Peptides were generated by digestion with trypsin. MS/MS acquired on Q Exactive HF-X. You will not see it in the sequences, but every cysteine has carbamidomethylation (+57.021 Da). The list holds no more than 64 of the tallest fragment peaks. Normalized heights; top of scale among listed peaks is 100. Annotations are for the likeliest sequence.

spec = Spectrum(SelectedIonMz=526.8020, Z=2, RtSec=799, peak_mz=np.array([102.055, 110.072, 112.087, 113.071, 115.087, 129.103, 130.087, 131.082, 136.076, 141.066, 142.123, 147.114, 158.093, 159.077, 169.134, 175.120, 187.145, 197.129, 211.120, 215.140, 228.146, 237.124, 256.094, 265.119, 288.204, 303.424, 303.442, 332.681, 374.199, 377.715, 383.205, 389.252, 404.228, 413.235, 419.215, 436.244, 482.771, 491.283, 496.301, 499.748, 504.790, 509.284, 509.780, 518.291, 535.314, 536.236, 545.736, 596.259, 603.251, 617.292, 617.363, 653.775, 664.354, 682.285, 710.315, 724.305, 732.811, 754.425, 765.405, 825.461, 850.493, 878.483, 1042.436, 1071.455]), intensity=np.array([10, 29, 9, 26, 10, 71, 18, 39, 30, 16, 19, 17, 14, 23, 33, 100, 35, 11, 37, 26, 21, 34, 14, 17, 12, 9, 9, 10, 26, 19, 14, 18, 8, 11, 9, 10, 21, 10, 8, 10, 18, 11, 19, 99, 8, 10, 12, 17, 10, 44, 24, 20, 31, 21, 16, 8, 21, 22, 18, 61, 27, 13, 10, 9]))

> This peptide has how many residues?
The peptide has 9 residues.

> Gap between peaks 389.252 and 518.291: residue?
The match is glutamate (E): gap 129.039, residue mass 129.043.

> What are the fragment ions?
175.120 -> y1, 518.291 -> y4, 825.461 -> y7, 211.120 -> b2-NH3, 187.145 -> internal TL-CO, 664.354 -> b6, 110.072 -> H immonium, 850.493 -> a8, 215.140 -> internal TL, 374.199 -> b7-H2O++, 617.363 -> y5, 754.425 -> y6, 228.146 -> b2, 482.771 -> y8-NH3++, 377.715 -> y6++, 389.252 -> y3, 765.405 -> b7, 158.093 -> y1-NH3, 383.205 -> b7++, 878.483 -> b8, 288.204 -> y2, 197.129 -> internal TL-H2O, 413.235 -> y7++, 102.055 -> E immonium, 491.283 -> y8++, 332.681 -> b6++, 436.244 -> b4, 419.215 -> b4-NH3, 112.087 -> R-NH3 immonium, 535.314 -> b5, 404.228 -> y7-H2O++

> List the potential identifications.
ARAHVETLR, 99%

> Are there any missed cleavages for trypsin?
It contains 1, located after R2.